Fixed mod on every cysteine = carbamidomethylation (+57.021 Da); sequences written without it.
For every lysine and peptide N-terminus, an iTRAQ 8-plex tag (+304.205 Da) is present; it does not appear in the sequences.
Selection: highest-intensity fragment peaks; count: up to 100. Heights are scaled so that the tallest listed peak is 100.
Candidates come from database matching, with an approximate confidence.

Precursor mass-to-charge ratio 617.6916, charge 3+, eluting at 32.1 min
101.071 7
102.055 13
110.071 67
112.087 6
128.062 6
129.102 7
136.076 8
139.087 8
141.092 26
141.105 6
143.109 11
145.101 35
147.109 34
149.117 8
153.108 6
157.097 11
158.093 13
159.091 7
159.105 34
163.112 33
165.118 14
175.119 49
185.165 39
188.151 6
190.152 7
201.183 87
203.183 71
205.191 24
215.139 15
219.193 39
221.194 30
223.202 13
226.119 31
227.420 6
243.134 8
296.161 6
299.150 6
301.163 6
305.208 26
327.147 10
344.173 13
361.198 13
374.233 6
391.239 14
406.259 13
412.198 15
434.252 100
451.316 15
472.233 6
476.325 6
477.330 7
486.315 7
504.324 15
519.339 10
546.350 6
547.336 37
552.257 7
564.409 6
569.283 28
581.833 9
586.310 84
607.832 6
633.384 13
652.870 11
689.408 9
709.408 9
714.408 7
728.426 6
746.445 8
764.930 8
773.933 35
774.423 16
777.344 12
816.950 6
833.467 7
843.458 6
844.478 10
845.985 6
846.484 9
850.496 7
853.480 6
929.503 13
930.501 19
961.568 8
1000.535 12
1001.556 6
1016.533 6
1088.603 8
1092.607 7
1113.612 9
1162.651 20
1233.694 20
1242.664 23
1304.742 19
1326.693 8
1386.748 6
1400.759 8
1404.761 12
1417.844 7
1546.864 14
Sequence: ELAAGSKPQWR, 99%
Chemical formula: C69[13C]14H135N23[15N]2O22
Theoretical neutral mass: 1850.0624 Da
Precursor error: -5.1 ppm
Explained intensity: 33%
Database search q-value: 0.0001
Stretches of unproven order: P8-Q9
Fragment matches: 434.252 is b1, 586.310 is y4, 175.119 is y1, 547.336 is b2, 569.283 is y4-NH3, 1233.694 is y8, 1162.651 is y7, 1304.742 is y9, 412.198 is PQW internal, 406.259 is a1, 158.093 is y1-NH3, 344.173 is y2-NH3, 633.384 is b7^2, 102.055 is immonium E, 361.198 is y2, 652.870 is y9^2, 519.339 is a2, 581.833 is y7^2, 689.408 is b4, 709.408 is y10^2, 1088.603 is y6-NH3, 746.445 is b5, 101.071 is immonium Q, 159.091 is immonium W, 1417.844 is y10, 833.467 is b6, 112.087 is immonium R-NH3, 728.426 is b5-H2O, 472.233 is y3-NH3

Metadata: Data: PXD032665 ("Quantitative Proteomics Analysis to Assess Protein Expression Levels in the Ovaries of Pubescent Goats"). The sample under study is from Capra hircus. Protein cleavage by trypsin. Acquisition was done on Q Exactive HF.